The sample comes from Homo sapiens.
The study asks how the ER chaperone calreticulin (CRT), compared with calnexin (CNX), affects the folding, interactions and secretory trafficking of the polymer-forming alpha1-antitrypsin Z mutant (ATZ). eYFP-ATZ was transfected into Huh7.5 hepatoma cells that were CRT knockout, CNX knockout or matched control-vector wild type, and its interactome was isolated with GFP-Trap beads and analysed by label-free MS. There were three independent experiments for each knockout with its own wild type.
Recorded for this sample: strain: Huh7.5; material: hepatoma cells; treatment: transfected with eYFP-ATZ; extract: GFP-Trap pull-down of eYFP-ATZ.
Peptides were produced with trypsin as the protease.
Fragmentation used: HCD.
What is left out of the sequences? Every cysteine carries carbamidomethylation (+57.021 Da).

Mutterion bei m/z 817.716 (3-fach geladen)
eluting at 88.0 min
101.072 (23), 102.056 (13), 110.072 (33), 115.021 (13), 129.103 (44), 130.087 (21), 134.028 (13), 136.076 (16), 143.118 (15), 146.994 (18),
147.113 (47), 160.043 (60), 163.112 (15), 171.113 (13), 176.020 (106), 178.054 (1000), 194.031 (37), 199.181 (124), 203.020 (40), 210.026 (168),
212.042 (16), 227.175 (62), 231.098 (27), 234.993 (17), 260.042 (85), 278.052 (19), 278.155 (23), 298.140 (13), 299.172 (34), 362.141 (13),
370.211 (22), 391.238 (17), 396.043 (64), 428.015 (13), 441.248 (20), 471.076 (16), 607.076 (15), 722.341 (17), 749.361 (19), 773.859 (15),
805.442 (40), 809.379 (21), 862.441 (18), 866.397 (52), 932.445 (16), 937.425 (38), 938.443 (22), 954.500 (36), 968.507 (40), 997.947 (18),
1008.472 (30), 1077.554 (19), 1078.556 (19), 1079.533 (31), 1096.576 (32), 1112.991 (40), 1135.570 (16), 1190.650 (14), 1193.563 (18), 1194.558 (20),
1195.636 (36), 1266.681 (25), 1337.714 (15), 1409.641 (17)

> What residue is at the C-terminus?
K, lysine.

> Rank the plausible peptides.
LLTEMVMSHSQ(deam)GGAAAGSSEDLMK, probable or LLTEMVMSHSQGGAAAGSSEDLMK isolated at M+1, outside chance

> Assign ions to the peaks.
a2 = 199.181, b2 = 227.175, y8 = 866.397, y1 = 147.113, y1-H2O = 129.103, y22 2+ = 1112.991, y9 = 937.425, immonium H = 110.072, y10 = 1008.472, y2 = 278.155, y7 = 809.379, y1-NH3 = 130.087, y13 13C = 1194.558, y13 = 1193.563, y20 2+ = 997.947, y15 = 1409.641, y6 = 722.341, y3 = 391.238, y16 2+ = 773.859, immonium E = 102.056

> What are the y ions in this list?
y1, y2, y3, y6, y7, y8, y9, y10, y13, y15, y16, y20 and y22.

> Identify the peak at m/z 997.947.
The ion observed at m/z 997.947 is y20 2+. It represents the last 20 residues (MVMSHSQGGAAAGSSEDLMK), charge 2+.

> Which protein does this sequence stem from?
ADP-ribosylation factor-binding protein GGA1 (GGA1, Q9UJY5), residues 227 to 250.